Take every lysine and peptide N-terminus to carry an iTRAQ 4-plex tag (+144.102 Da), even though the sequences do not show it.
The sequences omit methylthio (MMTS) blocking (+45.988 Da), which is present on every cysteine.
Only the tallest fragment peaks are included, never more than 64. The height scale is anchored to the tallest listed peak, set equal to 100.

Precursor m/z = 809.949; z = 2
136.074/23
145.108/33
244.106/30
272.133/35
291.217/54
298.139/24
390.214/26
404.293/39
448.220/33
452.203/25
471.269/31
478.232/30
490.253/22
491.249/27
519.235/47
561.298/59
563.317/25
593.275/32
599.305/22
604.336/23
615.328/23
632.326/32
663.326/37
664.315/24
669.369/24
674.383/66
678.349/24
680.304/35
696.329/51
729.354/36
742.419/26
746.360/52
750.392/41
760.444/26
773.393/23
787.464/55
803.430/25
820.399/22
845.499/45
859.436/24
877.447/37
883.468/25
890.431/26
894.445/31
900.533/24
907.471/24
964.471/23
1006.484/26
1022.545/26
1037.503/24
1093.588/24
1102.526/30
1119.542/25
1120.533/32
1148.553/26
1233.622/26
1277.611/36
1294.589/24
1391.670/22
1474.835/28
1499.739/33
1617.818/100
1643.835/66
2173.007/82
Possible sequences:
#1 MNELNIQDILK (confidence 90%)
Modifications: only the fixed ones; Chemical formula: C65[13C]6H123N17[15N]2O21S; Calculated monoisotopic mass: 1617.9004 Da; Intensity explained: 16%; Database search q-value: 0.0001; From protein: 3-hydroxyacyl-[acyl-carrier-protein] dehydratase FabZ (fabZ, A0A2W1KIX4); Residues: 1-11; Taxon: Acidithiobacillus ferrooxidans; Observed mass: 1617.883 Da
Fragment annotation:
136.074/23 ?
145.108/33 cleaved tag
244.106/30 ?
272.133/35 ?
291.217/54 y1
298.139/24 ?
390.214/26 ?
404.293/39 y2
448.220/33 ?
452.203/25 ?
471.269/31 ?
478.232/30 ?
490.253/22 ?
491.249/27 a3
519.235/47 b3
561.298/59 ?
563.317/25 ?
593.275/32 ?
599.305/22 ?
604.336/23 ?
615.328/23 ?
632.326/32 b4
663.326/37 ?
664.315/24 ?
669.369/24 ?
674.383/66 ?
678.349/24 ?
680.304/35 ?
696.329/51 ?
729.354/36 ?
742.419/26 ?
746.360/52 b5
750.392/41 ?
760.444/26 ?
773.393/23 ?
787.464/55 ?
803.430/25 ?
820.399/22 ?
845.499/45 ?
859.436/24 b6
877.447/37 ?
883.468/25 ?
890.431/26 ?
894.445/31 ?
900.533/24 ?
907.471/24 ?
964.471/23 ?
1006.484/26 ?
1022.545/26 ?
1037.503/24 ?
1093.588/24 ?
1102.526/30 b8
1119.542/25 ?
1120.533/32 ?
1148.553/26 ?
1233.622/26 ?
1277.611/36 ?
1294.589/24 ?
1391.670/22 ?
1474.835/28 ?
1499.739/33 ?
1617.818/100 ?
1643.835/66 ?
2173.007/82 ?

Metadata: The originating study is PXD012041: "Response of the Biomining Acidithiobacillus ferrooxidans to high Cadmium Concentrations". Organism: Acidithiobacillus ferrooxidans ATCC 53993. Sample conditions: strain: ATCC 53993; material: cells; itraq mix: control (114), adapted to 100 mM CdSO4 (115), 60 min shock in 75 mM CdSO4 (116). The protease used was trypsin. For these measurements the instrument was TripleTOF 5600.